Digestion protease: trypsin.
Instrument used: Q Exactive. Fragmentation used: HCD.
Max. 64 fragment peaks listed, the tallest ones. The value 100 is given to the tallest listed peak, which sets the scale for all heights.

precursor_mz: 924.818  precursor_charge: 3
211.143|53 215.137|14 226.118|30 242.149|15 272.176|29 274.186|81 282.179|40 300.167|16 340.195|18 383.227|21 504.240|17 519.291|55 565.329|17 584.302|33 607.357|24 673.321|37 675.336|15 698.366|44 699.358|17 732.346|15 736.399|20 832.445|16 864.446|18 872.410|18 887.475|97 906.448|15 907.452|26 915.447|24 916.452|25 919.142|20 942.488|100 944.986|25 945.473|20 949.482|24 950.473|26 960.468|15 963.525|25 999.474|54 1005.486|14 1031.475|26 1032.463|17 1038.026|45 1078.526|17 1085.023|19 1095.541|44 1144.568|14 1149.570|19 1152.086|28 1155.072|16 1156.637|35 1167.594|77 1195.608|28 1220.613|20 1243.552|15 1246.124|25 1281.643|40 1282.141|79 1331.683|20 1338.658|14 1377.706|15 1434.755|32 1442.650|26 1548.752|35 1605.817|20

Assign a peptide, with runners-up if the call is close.
PLATSLDWDPNKGPLPQPLIDDDVR
Conf.: probable
Next best: none

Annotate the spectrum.
211.143 [b2]; 226.118 [internal-PQ]; 274.186 [y2]; 282.179 [b3]; 300.167 [internal-NKG]; 340.195 [internal-PNK]; 383.227 [b4]; 504.240 [y4]; 565.329 [b6-H2O]; 584.302 [y10^2]; 607.357 [internal-PNKGPL]; 698.366 [b7]; 732.346 [y6]; 887.475 [y16^2]; 907.452 [b17-NH3^2]; 919.142 [precursor-NH3^3]; 942.488 [y8]; 944.986 [y17^2]; 999.474 [b9]; 1038.026 [y18^2]; 1078.526 [b10-H2O]; 1095.541 [y19^2]; 1152.086 [y20^2]; 1167.594 [y10]; 1195.608 [y21^2]; 1246.124 [y22^2]; 1281.643 [y23^2]; 1282.141 [y23^2 13C]; 1338.658 [b12]; 1434.755 [y13]; 1605.817 [b15]

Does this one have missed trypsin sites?
Count: 1. Location: after K12.